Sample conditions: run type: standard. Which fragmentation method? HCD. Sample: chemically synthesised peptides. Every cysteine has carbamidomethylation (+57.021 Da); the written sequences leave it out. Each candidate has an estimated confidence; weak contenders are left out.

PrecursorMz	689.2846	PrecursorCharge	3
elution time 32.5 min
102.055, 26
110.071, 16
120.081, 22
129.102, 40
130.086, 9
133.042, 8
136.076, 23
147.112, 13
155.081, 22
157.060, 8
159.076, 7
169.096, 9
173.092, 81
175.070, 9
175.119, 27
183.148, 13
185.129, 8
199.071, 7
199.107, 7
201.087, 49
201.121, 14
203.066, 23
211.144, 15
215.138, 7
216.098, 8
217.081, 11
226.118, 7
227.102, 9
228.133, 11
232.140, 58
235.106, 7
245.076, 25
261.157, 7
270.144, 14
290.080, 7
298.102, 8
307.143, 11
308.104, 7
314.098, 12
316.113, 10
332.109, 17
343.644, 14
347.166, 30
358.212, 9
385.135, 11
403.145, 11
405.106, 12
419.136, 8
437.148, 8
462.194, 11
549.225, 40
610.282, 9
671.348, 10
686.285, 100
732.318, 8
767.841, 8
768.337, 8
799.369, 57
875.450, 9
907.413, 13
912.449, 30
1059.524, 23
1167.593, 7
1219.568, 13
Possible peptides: {"AESDEADECFLIHSDDGR": "high, 98%"}
PTMs: only the fixed ones; Calculated monoisotopic mass: 2064.8331 Da; Matched intensity: 71%; Order not fixed by the main ion series: A1-E2, S3-D4, D7-E8
Interpreted peaks: 102.055 immonium E, 110.071 immonium H, 120.081 immonium F, 133.042 immonium C(cam), 173.092 a2, 175.070 internal-SD-CO, 175.119 y1, 199.071 internal-ES-H2O, 201.087 b2, 203.066 internal-SD, 217.081 internal-ES, 232.140 y2, 245.076 internal-DE, 290.080 internal-EC, 298.102 internal-DEA-H2O, 308.104 internal-CF, 314.098 internal-ESD-H2O, 316.113 internal-DEA, 332.109 internal-ESD, 343.644 y6++, 347.166 y3, 385.135 b4-H2O, 403.145 b4, 405.106 internal-DEC, 419.136 internal-ECF-H2O, 437.148 internal-ECF, 462.194 y4, 549.225 y5, 610.282 y10++, 686.285 y6, 732.318 y12++, 767.841 y13++, 768.337 y13++ isotope, 799.369 y7, 912.449 y8, 1059.524 y9